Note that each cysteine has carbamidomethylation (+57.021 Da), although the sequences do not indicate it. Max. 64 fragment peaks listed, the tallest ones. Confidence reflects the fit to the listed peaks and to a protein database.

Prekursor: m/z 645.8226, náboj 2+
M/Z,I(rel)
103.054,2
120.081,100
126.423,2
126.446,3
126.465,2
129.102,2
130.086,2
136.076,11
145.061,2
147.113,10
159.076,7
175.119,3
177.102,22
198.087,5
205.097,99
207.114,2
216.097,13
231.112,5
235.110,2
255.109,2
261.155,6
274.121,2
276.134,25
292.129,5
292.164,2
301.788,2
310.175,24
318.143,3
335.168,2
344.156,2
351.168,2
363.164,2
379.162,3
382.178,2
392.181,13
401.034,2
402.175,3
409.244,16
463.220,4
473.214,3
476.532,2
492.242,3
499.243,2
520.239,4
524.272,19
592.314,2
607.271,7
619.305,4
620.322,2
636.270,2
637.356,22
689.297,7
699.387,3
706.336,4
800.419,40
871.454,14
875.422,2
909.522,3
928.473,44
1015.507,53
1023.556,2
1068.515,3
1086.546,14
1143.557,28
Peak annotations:
m/z 147.11: y_1 +K
m/z 310.18: y_2 +Y
m/z 409.24: y_3 +V
m/z 524.27: y_4 +D
m/z 637.36: y_5 +L
m/z 800.42: y_6 +Y
m/z 871.45: y_7 +A
m/z 928.47: y_8 +G
m/z 1015.51: y_9 +S
m/z 1086.55: y_10 +A
m/z 1143.56: y_11 +G
m/z 205.10: b_2 +FG
m/z 276.13: b_3 +A
m/z 363.16: b_4 +S
m/z 129.10: y_1-18
m/z 130.09: y_1-17
m/z 292.16: y_2-18
m/z 620.32: y_5-17
m/z 402.18: b_5-18
m/z 473.21: b_6-18
m/z 636.27: b_7-18
m/z 177.10: a_2
m/z 335.17: a_4
m/z 145.06: internal-SG
m/z 159.08: internal-AS
m/z 198.09: internal-GAS-18
m/z 216.10: internal-GAS
m/z 292.13: internal-GAY
m/z 379.16: internal-SGAY
m/z 392.18: internal-YLD
m/z 463.22: internal-AYLD
m/z 120.08: imm F
m/z 136.08: imm Y
Suggested sequence: FGASGAYLDVYK, probability 99%
Molecular formula: C61H87N13O18
Monoisotopic mass: 1289.6292 Da
Share of listed intensity explained: 87%
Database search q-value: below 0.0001
Species: Sordaria macrospora

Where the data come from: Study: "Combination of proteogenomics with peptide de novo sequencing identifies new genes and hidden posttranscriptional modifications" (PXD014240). Sampled organism(s): Sordaria macrospora. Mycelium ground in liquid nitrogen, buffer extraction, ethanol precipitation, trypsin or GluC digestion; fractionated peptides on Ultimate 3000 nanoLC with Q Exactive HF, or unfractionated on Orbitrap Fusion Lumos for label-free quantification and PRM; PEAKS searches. Experimental condition: strain: R19027 (wild type); genotype: wild type; genome: PRJNA391581; material: mycelium; time: 7 days; medium: BMM liquid medium; method: trypsin digestion, pH 8. The digesting enzyme was trypsin.